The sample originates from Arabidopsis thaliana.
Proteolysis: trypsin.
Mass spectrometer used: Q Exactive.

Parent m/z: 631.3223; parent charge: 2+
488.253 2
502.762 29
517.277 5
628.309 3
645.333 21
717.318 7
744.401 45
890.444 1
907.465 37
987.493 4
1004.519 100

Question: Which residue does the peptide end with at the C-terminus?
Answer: R, arginine.

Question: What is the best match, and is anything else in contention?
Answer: AWPYVQNDLR 99%

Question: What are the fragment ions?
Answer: 1004.519 y8, 744.401 y6, 907.465 y7, 502.762 y8²⁺, 645.333 y5, 717.318 int(PYVQND), 517.277 y4, 987.493 y8-NH3, 628.309 y5-NH3, 488.253 int(PYVQ), 890.444 y7-NH3

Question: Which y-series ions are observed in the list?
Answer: y4, y5, y6, y7 and y8.

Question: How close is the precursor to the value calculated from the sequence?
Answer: With a calculated m/z of 631.3198, the error comes to +3.9 ppm.

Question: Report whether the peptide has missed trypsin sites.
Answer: No missed sites.